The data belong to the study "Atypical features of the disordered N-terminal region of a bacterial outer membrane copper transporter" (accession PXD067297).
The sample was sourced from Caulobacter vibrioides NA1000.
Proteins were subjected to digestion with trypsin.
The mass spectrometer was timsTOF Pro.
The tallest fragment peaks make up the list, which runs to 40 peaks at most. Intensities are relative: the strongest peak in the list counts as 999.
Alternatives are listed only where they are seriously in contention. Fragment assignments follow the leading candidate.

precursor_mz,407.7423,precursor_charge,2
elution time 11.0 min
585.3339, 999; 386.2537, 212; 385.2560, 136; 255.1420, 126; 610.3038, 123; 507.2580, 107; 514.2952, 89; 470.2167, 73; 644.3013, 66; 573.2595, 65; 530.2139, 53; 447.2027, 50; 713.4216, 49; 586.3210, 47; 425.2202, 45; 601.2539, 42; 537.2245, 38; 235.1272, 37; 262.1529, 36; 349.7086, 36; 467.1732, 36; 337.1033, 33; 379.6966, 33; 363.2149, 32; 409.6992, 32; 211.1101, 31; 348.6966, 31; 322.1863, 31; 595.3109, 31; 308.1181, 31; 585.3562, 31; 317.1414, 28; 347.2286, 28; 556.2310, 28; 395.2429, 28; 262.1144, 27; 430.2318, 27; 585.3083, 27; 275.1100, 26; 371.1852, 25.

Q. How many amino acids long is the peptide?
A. The peptide has 7 residues.

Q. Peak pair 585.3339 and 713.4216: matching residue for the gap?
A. Gap: 128.0877 | Match: lysine (K) | Residue mass: 128.0950

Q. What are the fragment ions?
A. y3+ +IPR (385.26), y4+ +E (514.30), y5+ +A (585.33), y6+ +K (713.42), b4+ (430.23), y2-NH3+ (255.14)

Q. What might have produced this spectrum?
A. TKAEIPR, probability 0.98